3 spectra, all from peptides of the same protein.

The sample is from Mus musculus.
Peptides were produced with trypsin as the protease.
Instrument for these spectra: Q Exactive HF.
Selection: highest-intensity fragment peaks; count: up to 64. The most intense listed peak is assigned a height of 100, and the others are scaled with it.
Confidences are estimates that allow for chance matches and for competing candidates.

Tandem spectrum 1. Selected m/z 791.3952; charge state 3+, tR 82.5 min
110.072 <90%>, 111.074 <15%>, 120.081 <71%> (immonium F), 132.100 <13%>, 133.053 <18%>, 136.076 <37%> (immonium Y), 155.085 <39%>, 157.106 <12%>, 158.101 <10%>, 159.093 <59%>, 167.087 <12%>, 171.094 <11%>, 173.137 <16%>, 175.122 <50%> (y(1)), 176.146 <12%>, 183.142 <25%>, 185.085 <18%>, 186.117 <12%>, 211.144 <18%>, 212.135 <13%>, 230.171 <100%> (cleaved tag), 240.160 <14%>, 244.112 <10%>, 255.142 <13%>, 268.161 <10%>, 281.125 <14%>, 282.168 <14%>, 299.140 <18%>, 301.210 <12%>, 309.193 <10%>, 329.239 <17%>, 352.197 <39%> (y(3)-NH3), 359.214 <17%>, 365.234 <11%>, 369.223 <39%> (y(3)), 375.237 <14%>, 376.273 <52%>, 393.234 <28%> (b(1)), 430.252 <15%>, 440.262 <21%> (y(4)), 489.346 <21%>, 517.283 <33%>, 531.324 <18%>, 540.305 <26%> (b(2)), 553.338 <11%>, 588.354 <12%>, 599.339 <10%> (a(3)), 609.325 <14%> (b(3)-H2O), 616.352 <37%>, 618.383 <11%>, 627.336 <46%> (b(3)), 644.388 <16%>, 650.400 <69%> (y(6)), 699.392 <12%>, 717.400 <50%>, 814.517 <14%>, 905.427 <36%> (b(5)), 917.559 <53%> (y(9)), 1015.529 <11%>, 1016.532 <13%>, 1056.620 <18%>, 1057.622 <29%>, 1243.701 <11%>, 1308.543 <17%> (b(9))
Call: (+229.16)-YFSYDC(+57.02)GADFPGIPLAPPR (0.99)
Apparently also in the isolation window: (+229.16)-EASVTPSNLWGGQGLLGVSIR (3+, m/z 790.78): 375.237: y(3), 430.252: b(2), 517.283: b(3), 531.324: y(5), 616.352: b(4), 717.400: b(5), 814.517: y(8), 1015.529: b(8), 1056.620: y(11)

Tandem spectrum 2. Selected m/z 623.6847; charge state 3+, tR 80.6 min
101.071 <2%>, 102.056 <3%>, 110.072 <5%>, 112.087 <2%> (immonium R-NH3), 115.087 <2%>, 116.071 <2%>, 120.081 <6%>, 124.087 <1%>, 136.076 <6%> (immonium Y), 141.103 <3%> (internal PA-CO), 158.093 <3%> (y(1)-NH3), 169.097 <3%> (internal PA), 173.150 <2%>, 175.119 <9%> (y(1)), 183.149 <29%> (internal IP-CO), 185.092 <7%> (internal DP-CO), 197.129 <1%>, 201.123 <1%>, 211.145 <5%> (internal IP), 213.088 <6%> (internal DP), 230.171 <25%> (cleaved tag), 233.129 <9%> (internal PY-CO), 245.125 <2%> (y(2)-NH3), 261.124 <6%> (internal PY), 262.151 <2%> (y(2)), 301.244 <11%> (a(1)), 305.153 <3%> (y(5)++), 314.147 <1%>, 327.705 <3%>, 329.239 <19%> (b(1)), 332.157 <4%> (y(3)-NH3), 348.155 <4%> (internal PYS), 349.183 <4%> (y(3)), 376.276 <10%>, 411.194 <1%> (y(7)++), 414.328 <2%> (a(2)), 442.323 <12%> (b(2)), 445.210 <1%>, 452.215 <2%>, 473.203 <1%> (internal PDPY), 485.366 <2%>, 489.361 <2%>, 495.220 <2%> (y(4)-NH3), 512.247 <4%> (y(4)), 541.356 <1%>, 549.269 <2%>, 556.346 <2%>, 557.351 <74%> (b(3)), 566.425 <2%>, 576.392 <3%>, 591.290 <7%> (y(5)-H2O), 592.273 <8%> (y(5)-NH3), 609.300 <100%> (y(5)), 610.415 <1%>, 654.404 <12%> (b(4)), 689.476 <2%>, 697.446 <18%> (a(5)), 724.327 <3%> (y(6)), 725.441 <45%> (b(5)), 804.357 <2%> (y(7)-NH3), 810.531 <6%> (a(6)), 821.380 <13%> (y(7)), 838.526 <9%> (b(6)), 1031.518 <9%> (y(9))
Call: (+229.16)-VLDPAIPIPDPYSSR (0.99)

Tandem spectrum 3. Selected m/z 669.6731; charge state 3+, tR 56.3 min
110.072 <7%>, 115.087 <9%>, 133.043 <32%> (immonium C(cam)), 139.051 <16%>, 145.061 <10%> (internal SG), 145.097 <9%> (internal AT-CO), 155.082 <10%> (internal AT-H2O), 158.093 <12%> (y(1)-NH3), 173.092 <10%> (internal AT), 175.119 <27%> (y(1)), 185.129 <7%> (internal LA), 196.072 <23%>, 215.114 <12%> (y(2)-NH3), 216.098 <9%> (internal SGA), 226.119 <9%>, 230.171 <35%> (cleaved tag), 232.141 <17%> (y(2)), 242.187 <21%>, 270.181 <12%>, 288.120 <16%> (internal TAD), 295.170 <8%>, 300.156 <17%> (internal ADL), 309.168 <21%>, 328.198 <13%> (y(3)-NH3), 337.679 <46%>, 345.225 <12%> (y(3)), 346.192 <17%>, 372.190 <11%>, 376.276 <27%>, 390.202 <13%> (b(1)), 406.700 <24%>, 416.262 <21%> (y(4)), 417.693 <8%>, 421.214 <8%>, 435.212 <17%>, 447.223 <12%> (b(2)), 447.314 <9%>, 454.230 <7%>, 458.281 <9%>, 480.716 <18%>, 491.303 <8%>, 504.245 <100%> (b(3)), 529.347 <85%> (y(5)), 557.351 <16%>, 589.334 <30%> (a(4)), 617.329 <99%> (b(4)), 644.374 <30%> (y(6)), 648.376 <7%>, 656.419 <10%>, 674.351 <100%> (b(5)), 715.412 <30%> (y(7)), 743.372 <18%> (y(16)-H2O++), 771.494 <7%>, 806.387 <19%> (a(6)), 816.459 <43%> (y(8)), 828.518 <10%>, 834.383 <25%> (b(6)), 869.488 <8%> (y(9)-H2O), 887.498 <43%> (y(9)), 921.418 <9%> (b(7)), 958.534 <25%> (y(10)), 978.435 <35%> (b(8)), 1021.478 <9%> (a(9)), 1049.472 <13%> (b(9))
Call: (+229.16)-C(+57.02)GGLGC(+57.02)SGAAATADLALGR (0.99)

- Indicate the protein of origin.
  Laminin subunit beta-2 (Lamb2, Q61292).